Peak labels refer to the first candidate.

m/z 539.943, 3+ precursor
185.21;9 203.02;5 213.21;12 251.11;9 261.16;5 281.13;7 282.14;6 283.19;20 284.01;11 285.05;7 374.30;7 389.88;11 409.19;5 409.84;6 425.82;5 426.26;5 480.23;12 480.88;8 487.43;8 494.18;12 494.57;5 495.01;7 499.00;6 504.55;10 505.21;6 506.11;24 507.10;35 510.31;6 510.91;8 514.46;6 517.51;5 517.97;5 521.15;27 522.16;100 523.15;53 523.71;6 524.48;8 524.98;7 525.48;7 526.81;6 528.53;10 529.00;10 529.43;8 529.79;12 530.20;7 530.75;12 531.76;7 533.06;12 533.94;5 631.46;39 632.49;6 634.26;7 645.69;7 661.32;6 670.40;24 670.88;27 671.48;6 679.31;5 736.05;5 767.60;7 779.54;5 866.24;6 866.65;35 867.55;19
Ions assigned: 251.11 [a2+], 374.30 [y4+], 389.88 [y8++], 487.43 [y5+], 494.18 [b8++], 521.15 [b4+], 529.00 [b9-H2O++], 631.46 [y7+], 632.49 [y7+ 13C], 670.40 [y13++ or b12-H2O++], 679.31 [b12++], 736.05 [y14++]
Ranked matches:
1) FMNKDFGFSGILGGK: 0.99
Mods: none; Molecular formula: C75H112N18O20S; Matched intensity: 21%; Measured neutral mass: 1616.807 Da; Residues whose order the peaks leave open: M2-K4, D5-G7, S9-G10, G13-K15

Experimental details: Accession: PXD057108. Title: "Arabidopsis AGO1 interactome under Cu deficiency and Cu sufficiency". The sample under study is from Arabidopsis thaliana. Experimental condition: strain: Col-0; material: seedlings; time: 12 days growth; extract: Strep-Tactin affinity purification of TST-AGO1 complexes. The protease used was trypsin. Fragmentation by CID; spectra measured on Orbitrap Fusion. Expect fragment mass errors of up to 0.5 m/z.